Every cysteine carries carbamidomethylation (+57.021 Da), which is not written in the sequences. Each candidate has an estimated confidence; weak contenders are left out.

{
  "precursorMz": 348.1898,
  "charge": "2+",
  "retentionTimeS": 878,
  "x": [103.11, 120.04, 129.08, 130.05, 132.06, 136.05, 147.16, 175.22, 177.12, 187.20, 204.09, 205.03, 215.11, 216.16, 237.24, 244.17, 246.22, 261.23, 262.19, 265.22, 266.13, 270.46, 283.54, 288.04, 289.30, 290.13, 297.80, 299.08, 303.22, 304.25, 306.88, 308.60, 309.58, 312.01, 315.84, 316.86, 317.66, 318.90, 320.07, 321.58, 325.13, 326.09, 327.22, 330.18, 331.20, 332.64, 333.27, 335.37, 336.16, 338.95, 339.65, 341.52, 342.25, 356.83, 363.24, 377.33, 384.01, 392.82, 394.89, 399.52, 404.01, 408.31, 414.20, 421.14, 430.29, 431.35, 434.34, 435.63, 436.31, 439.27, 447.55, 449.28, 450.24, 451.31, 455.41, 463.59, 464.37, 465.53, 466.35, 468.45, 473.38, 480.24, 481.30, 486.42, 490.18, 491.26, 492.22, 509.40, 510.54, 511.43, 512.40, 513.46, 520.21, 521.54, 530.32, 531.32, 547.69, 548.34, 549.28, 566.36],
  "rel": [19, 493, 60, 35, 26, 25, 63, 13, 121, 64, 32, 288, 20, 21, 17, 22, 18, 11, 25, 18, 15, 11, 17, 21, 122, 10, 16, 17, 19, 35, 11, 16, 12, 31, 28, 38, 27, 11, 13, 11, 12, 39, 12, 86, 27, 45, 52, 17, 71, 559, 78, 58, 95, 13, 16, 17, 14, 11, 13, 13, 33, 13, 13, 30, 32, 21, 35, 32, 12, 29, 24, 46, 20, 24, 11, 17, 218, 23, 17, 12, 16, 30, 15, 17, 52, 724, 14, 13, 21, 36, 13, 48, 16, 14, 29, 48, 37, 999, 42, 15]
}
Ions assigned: 147.16 (y1), 333.27 (y3), 434.34 (y4), 491.26 (y5), 548.34 (y6), 205.03 (b2), 262.19 (b3), 129.08 (y1-H2O), 530.32 (y6-H2O), 187.20 (b2-H2O), 244.17 (b3-H2O), 177.12 (a2), 338.95 (precursor-H2O++), 492.22 (y5 isotope)
Peptide: FGGTSVK
P(correct): 99%
Calculated monoisotopic mass: 694.3650 Da | Error: +0.1 ppm | Intensity explained: 51% | Species: Bacillus subtilis | Precursor neutral mass: 694.365 Da

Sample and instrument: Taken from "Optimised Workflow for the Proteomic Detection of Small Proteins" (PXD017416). In terms of species, the sample is from Bacillus subtilis subsp. subtilis str. 168. Conditions of this sample: strain: 168 trp+; material: cells; extract: trypsin digest; method: LTQ Orbitrap Elite, CID. Proteolytic enzyme: trypsin. Peptide fragmentation: CID. Expect fragment mass errors of up to 0.5 m/z.